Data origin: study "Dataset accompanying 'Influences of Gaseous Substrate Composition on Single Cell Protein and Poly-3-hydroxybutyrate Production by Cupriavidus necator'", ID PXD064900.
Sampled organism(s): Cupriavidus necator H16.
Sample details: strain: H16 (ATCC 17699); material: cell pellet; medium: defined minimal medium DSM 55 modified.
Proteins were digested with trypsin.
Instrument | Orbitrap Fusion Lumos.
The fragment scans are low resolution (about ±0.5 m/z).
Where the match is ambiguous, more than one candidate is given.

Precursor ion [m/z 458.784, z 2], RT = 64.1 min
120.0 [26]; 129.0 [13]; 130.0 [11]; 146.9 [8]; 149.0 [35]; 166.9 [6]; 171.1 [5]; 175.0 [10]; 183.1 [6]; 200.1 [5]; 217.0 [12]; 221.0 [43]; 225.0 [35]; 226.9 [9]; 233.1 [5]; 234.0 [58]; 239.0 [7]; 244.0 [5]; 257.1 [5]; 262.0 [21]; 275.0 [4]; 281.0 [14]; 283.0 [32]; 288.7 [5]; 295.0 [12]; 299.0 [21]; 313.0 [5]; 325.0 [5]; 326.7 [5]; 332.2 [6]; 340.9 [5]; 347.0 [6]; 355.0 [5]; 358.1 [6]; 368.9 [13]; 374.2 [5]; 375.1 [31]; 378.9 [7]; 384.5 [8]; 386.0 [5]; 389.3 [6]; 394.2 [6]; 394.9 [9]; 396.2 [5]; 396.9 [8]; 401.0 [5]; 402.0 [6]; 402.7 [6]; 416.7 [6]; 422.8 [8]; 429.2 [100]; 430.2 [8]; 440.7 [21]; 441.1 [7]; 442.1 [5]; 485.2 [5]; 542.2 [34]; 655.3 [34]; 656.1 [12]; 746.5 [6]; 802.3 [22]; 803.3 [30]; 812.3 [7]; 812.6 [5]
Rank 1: NFLIPGKK
Est. probability: 99%
Next best: none
Molecular formula: C44H73N11O10
Intensity explained: 43%
Cleavages seen: 7 of 7
Peak identities: [(120.0, "immonium F"), (129.0, "y(1)-H2O"), (146.9, "y(1)"), (234.0, "a(2)"), (244.0, "b(2)-H2O"), (257.1, "y(2)-H2O"), (262.0, "b(2)"), (275.0, "y(2)"), (332.2, "y(3)"), (358.1, "b(3)-NH3"), (375.1, "b(3)"), (429.2, "y(4)"), (430.2, "y(4) isotope"), (542.2, "y(5)"), (655.3, "y(6)"), (802.3, "y(7)")]